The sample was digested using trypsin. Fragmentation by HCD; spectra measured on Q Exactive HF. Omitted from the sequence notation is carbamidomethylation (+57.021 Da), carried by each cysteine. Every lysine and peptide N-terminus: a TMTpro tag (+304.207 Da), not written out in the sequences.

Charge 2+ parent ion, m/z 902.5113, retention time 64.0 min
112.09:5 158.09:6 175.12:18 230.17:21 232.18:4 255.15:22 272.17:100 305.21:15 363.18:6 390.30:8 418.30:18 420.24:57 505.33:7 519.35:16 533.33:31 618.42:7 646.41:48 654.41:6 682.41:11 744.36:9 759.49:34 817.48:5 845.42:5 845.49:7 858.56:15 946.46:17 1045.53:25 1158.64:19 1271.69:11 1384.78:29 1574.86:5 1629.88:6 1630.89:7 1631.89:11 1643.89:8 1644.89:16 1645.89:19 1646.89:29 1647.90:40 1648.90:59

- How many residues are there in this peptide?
  Length: 14 residues.

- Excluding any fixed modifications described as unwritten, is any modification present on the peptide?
  None to report.

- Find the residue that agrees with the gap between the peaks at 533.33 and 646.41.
  gap=113.08; residue=leucine or isoleucine (L/I); residue mass=113.08

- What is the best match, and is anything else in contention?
  #1 DLLIVTTGSQAEPR: very strong

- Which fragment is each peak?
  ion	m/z
y2	272.17
b1	420.24
b3	646.41
b4	759.49
b2	533.33
y13	1384.78
y10	1045.53
y2-NH3	255.15
y1	175.12
y9	946.46
b5	858.56
whole tag	305.21
y12	1271.69
y7	744.36
a3	618.42
a2	505.33
y1-NH3	158.09
imm. R-NH3	112.09
y8	845.42

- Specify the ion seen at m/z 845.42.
  The annotation at m/z 845.42 is y8, which stands for the last 8 residues (TGSQAEPR), charge 1+.